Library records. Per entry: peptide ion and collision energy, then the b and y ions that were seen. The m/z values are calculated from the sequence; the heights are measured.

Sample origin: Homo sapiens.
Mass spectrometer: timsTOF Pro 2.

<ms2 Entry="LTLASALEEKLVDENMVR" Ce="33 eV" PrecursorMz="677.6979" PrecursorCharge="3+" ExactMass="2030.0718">
<masses>328.223 399.260 486.292 519.271 616.819 648.313 670.413 681.340 737.882 763.340 773.401 816.917 852.435 862.409 908.977 959.501 975.493 1103.588 1232.630 1361.673 1474.757</masses>
<heights>38 23 31 54 28 52 30 83 82 54 53 59 16 57 60 100 74 27 11 12 38</heights>
<label>"b3" "b4" "b5" "y4" "y10++" "y5" "b7" "y11++" "y12++" "y6" "y13++" "y14++" "y15++" "y7" "y16++" "y17++" "y8" "y9" "y10" "y11" "y12"</label>
</ms2>

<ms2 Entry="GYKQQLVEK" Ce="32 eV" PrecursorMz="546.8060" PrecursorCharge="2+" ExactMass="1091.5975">
<masses>349.187 375.224 605.304 616.366 718.388 744.425 872.520</masses>
<heights>42 92 24 100 68 54 68</heights>
<label>"b3" "y3" "b5" "y5" "b6" "y6" "y7"</label>
</ms2>

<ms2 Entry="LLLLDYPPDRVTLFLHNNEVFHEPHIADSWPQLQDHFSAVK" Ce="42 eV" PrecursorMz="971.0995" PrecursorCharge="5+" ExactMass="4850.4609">
<masses>227.175 340.259 404.250 453.344 551.319 586.807 635.333 688.378 803.405 864.921 1044.547 1269.659 1388.726 1542.770</masses>
<heights>78 58 27 26 100 58 27 11 26 52 34 15 25 29</heights>
<label>"b2" "b3" "y4" "b4" "y5" "y10++" "y11++" "y6" "y7" "y15++" "y9" "y11" "b23++" "y13"</label>
</ms2>

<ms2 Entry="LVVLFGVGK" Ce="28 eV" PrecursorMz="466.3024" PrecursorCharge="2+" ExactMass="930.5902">
<masses>213.160 303.203 360.224 425.312 507.293 620.377 719.445 818.513</masses>
<heights>20 100 96 72 56 19 96 87</heights>
<label>"b2" "y3" "y4" "b4" "y5" "y6" "y7" "y8"</label>
</ms2>

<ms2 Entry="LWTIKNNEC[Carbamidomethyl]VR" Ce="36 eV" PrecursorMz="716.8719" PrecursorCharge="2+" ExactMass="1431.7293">
<masses>274.187 300.171 401.218 434.218 563.261 677.304 756.440 791.346 919.441 1032.526 1133.573</masses>
<heights>10 34 53 9 25 9 9 48 100 73 38</heights>
<label>"y2" "b2" "b3" "y3" "y4" "y5" "b6" "y6" "y7" "y8" "y9"</label>
</ms2>

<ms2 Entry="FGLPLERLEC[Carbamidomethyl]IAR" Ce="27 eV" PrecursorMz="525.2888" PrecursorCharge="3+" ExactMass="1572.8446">
<masses>205.097 246.156 459.253 519.271 523.774 580.316 628.843 648.313 685.385 713.895</masses>
<heights>43 24 45 38 74 74 100 9 38 23</heights>
<label>"b2" "y2" "y7++" "y4" "y8++" "y9++" "y10++" "y5" "y11++" "y12++"</label>
</ms2>

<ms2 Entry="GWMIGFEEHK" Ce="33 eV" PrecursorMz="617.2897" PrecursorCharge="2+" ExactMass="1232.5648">
<masses>244.108 284.172 375.149 542.257 545.254 689.325 692.323 746.347 859.431 990.471</masses>
<heights>32 15 100 31 20 37 7 72 50 59</heights>
<label>"b2" "y2" "b3" "y4" "b5" "y5" "b6" "y6" "y7" "y8"</label>
</ms2>

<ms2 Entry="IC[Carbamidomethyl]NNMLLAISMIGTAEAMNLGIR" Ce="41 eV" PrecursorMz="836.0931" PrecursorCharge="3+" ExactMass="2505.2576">
<masses>274.122 288.203 345.224 388.165 458.309 487.758 502.208 566.793 572.352 623.335 633.248 688.855 703.392 746.332 774.429 859.416 903.472 930.454 974.509 1043.538 1075.556 1130.570 1132.578 1245.662 1261.610 1376.703 1431.716 1463.734</masses>
<heights>13 38 36 30 43 5 33 24 41 5 23 12 7 32 32 20 35 18 19 30 12 22 100 15 15 20 5 6</heights>
<label>"b2" "y2" "y3" "b3" "y4" "y9++" "b4" "y11++" "y5" "y12++" "b5" "y13++" "y6" "b6" "y7" "b7" "y8" "b8" "y9" "b9" "y10" "b10" "y11" "y12" "b11" "y13" "b13" "y14"</label>
</ms2>

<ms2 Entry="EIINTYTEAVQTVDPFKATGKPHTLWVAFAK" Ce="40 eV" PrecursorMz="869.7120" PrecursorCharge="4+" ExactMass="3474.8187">
<masses>243.134 365.218 436.255 470.261 571.309 585.327 721.403 950.036 1007.549 1057.083 1107.607 1154.097 1169.647 1171.636 1221.171 1256.689 1321.210 1455.811</masses>
<heights>19 40 100 79 67 58 37 93 72 46 77 53 18 46 19 19 21 61</heights>
<label>"b2" "y3" "y4" "b4" "b5" "y10++" "y6" "y17++" "y18++" "y19++" "y20++" "b21++" "y10" "y21++" "y22++" "y23++" "y24++" "y13"</label>
</ms2>

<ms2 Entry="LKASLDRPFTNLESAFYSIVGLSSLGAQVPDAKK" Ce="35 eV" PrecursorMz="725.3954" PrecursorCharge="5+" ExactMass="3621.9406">
<masses>242.186 275.208 279.666 313.223 346.245 457.259 461.272 557.317 558.325 565.322 600.833 622.343 657.375 657.393 685.886 735.420 743.407 785.452 786.923 791.962 822.441 835.478 856.489 895.975 913.510 917.009 1021.023 1026.062 1026.594 1028.589 1069.578 1113.626 1129.636 1200.658 1313.742 1356.763 1370.764 1469.832</masses>
<heights>58 72 76 27 29 74 17 51 69 28 32 68 65 68 87 62 14 47 14 87 37 65 51 100 31 29 36 27 35 68 45 45 29 13 29 13 72 40</heights>
<label>"b2" "y2" "y5++" "b3" "y3" "y9++" "y4" "y11++" "y5" "b10++" "y12++" "b11++" "y13++" "y6" "y14++" "y15++" "b13++" "y7" "b14++" "y16++" "b15++" "y17++" "y8" "b16++" "y9" "y18++" "b18++" "y20++" "y10" "b9" "y21++" "y11" "b10" "y12" "y13" "b12" "y14" "y15"</label>
</ms2>

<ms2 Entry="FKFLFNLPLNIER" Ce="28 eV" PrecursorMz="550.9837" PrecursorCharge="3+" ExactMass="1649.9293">
<masses>371.216 399.221 417.246 531.289 536.323 644.373 683.392 741.425 797.434 854.509 910.519</masses>
<heights>73 81 27 61 57 16 47 100 27 30 52</heights>
<label>"y6++" "b6++" "y3" "y4" "b4" "y5" "b5" "y6" "b6" "y7" "b7"</label>
</ms2>

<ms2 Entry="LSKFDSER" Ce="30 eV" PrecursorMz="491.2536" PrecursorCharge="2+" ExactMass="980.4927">
<masses>304.162 329.218 391.194 476.287 506.221 653.289 678.346 781.384 807.388 868.416</masses>
<heights>10 22 94 19 56 100 15 38 6 11</heights>
<label>"y2" "b3" "y3" "b4" "y4" "y5" "b6" "y6" "b7" "y7"</label>
</ms2>

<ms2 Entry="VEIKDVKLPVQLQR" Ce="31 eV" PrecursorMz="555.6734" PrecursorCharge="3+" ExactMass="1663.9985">
<masses>229.118 303.178 342.202 370.724 406.747 416.262 427.266 463.289 470.297 491.314 544.320 585.324 598.362 625.379 643.389 662.409 684.393 718.951 740.441 812.488 853.525 925.572 981.620</masses>
<heights>39 30 8 40 16 60 48 37 40 71 95 27 42 24 35 32 20 29 100 19 40 8 27</heights>
<label>"b2" "y2" "b3" "y6++" "b7++" "y3" "y7++" "b8++" "b4" "y8++" "y4" "b5" "y10++" "b11++" "y5" "y11++" "b6" "y12++" "y6" "b7" "y7" "b8" "y8"</label>
</ms2>

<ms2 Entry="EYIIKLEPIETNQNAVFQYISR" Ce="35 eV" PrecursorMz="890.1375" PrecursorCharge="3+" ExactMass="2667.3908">
<masses>262.151 293.113 375.235 406.197 445.255 538.298 614.845 666.357 670.341 720.865 722.390 760.460 813.425 878.959 889.503 890.455 912.494 928.494 983.531 986.556 1097.574 1099.640 1132.108 1147.589 1225.632 1228.682</masses>
<heights>77 40 91 60 51 46 67 36 42 12 86 53 100 60 51 78 70 38 12 27 14 15 12 90 74 25</heights>
<label>"y2" "b2" "y3" "b3" "b7++" "y4" "b10++" "y5" "y11++" "y12++" "b12++" "b6" "y6" "b15++" "b7" "y15++" "y7" "b16++" "y8" "b8" "y9" "b9" "y19++" "b19++" "y10" "b10"</label>
</ms2>